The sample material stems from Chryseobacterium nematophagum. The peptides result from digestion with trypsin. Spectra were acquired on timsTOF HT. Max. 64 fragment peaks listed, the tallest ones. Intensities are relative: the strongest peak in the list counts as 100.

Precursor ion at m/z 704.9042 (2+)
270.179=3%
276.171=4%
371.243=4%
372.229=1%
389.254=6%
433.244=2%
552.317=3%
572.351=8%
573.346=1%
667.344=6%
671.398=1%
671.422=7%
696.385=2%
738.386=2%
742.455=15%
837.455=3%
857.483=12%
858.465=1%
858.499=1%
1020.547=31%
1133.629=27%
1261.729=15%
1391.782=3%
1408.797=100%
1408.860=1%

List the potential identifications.
FKLYN[+0.9840]AVGQLVR (99%)

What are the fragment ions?
parent: 1408.797
y9: 1020.547
y10: 1133.629
y11: 1261.729
y7: 742.455
y8: 857.483
y5: 572.351
y6: 671.422
b3: 389.254
b5: 667.344
b2: 276.171
b3-18: 371.243
b4: 552.317
b7: 837.455
b6: 738.386
parent-17^2: 696.385
b3-17: 372.229

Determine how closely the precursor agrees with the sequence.
The calculated m/z equals 704.9010; accordingly, the error equals +4.5 ppm.